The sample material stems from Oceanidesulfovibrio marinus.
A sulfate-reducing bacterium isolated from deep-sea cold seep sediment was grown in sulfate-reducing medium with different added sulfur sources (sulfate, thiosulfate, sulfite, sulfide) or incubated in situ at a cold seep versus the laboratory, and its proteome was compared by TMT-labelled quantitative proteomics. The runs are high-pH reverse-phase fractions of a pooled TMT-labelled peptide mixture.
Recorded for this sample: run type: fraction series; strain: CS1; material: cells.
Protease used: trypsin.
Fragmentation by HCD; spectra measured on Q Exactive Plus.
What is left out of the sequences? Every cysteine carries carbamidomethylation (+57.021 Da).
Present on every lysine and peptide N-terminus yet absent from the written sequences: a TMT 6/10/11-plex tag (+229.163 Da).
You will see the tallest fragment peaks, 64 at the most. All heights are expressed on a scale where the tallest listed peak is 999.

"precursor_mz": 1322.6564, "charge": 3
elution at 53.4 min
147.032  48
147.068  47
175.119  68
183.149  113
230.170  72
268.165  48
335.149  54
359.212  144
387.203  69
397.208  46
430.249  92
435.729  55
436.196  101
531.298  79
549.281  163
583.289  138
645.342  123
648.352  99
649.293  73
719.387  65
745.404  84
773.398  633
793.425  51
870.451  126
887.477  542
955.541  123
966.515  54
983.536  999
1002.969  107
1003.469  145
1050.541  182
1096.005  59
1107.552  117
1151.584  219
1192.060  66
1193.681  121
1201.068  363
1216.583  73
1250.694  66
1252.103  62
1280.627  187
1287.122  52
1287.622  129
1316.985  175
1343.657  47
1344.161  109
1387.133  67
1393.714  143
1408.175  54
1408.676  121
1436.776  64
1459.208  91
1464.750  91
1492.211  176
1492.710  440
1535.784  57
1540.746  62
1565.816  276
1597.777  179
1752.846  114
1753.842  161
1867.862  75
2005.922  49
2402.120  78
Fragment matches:
y1 175.119
cleaved tag 230.170
int(PLG) 268.165
y2 335.149
b1 359.212
y7-17^2 387.203
int(EPLG) 397.208
b2 430.249
y8-17^2 435.729
y3 436.196
b3 531.298
y4 549.281
int(PLGWE) 583.289
b4 645.342
y5 648.352
int(PLGEHD) 649.293
y6 719.387
a5 745.404
b5 773.398
b6 870.451
y8 887.477
a7 955.541
b7-17 966.515
b7 983.536
y18^2 1002.969
y18^2+i 1003.469
y9 1050.541
y20^2 1096.005
b18^2 1107.552
y10 1151.584
y22-18^2 1192.060
b9 1193.681
y22^2 1201.068
b10 1250.694
y11 1280.627
b22^2 1287.122
b22^2+i 1287.622
p-17^3 1316.985
b23^2 1343.657
b23^2+i 1344.161
y25^2 1387.133
y12 1393.714
b24^2 1408.175
b24^2+i 1408.676
b11 1436.776
y13 1464.750
y27^2 1492.211
y27^2+i 1492.710
y14 1535.784
b12 1565.816
y16 1752.846
y16+i 1753.842
y17 1867.862
Top hit: EATNQPIPLGWEPLGEHDGCAALETYPAAVLTCR
Reliability: 99%
Modified residues: only the fixed ones | Chemical formula: C171[13C]4H270N45[15N]O55S2 | Intensity explained: 90% | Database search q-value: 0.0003 | Neutral mass: 3964.947 Da | Residues the ladder does not order: P8-L9, P13-L14, G15-E16, G19-C20, P27-A28